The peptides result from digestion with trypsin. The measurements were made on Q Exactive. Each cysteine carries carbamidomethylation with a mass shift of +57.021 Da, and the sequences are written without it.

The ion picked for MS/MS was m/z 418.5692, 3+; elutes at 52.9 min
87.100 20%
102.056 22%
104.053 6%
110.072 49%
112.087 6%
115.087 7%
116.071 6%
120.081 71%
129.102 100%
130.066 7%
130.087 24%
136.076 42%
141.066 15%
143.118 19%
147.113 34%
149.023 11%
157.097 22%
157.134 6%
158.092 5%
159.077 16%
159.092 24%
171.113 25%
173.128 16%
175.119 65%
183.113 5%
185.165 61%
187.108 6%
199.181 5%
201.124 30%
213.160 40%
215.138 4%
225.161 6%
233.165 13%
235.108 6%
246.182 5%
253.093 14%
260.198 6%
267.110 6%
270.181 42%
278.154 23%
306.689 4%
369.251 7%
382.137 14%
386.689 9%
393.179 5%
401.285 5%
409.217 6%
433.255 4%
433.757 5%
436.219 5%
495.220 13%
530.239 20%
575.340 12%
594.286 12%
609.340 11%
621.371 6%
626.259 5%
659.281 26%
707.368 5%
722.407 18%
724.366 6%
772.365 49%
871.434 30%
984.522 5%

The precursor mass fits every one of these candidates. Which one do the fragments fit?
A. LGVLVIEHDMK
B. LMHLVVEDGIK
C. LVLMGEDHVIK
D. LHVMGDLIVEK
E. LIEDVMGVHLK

It's A: LGVLVIEHDMK. Per candidate, the matched b and y ions number 12 for A, 2 for B, 3 for C, 1 for D and 2 for E.

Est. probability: 99%
Matched peaks: {"imm(E)": 102.056, "imm(M)": 104.053, "imm(H)": 110.072, "y1-18": 129.102, "y1-17": 130.087, "a2": 143.118, "y1": 147.113, "b2": 171.113, "b3": 270.181, "y2": 278.154, "internal-GVLV": 369.251, "internal-EHD": 382.137, "y6(2+)": 386.689, "y3": 393.179, "y7(2+)": 436.219, "internal-IEHD": 495.220, "y4": 530.239, "y5": 659.281, "y6": 772.365, "y7": 871.434, "y8": 984.522}